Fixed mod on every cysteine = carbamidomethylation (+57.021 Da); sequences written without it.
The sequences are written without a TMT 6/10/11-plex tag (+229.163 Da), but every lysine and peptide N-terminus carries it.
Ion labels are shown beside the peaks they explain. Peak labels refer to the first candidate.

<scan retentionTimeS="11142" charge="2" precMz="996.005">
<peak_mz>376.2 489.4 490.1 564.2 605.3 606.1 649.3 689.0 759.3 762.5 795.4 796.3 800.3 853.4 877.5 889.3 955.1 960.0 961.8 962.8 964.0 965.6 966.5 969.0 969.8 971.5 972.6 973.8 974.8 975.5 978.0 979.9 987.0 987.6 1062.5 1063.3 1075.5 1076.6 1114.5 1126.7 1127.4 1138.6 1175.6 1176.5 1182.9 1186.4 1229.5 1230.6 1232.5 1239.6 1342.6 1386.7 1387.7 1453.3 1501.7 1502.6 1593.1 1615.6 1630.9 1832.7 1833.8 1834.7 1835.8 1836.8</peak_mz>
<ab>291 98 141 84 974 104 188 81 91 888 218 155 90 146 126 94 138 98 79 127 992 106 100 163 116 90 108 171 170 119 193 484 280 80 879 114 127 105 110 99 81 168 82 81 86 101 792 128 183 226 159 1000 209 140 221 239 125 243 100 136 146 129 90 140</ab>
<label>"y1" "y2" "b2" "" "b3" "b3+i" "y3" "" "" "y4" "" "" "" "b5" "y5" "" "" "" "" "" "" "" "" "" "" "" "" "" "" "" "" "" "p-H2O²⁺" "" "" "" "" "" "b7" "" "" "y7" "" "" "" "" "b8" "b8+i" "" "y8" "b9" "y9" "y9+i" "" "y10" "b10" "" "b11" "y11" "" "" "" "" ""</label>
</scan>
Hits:
1. MEDFTFNDLCIK - 99%
Mods: only the fixed ones
Chemical formula: C83[13C]8H141N17[15N]2O26S2
Matched intensity: 49%
Bonds covered: 10 of 11
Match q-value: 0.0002
Protein: snRNA-activating protein complex subunit 3 (SNAPC3, Q92966)
Residues: 293-304
Species: Homo sapiens
Observed mass: 1989.995 Da

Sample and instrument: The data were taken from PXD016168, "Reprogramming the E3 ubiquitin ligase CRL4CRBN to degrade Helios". The sample is from Homo sapiens. Experimental condition: run type: fraction series; strain: Jurkat; material: cells; health: T-cell acute lymphoblastic leukemia cell line; time: 4 hours; tmt channels: vehicle (DMSO) x3, ALV1 1 µM, ALV2 1 µM; fraction: 1. Protease: trypsin. Mass spectrometer Orbitrap Fusion Lumos, fragmentation CID. Expect fragment mass errors of up to 0.5 m/z.